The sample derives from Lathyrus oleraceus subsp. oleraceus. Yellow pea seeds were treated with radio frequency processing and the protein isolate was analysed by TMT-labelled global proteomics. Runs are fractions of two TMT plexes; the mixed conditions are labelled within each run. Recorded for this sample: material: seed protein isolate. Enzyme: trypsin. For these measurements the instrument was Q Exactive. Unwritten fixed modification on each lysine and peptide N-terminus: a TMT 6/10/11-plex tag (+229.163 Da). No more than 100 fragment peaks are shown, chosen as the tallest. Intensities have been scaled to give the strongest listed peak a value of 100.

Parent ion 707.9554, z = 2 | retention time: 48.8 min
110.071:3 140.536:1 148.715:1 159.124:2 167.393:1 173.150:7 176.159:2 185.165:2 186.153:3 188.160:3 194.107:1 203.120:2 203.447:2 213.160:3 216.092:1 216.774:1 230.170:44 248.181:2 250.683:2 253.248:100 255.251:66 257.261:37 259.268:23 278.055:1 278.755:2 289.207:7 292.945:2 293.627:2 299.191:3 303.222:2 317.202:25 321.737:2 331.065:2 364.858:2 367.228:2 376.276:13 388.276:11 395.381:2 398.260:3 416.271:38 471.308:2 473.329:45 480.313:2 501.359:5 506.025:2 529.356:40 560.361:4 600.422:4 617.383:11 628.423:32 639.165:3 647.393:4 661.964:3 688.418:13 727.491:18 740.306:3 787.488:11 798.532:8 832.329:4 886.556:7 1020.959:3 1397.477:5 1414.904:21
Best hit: SLVVVAGSPK - 0.60; SVLVVAGSPK - 0.40
Peak labels (first sequence): y1 = 376.276; y2 = 473.329; y3 = 560.361; y4 = 617.383; y5 = 688.418; y6 = 787.488; y7 = 886.556; b1 = 317.202; b3 = 529.356; b4 = 628.423; b5 = 727.491; b6 = 798.532; a1 = 289.207; a3 = 501.359; prec = 1414.904; intact tag = 230.170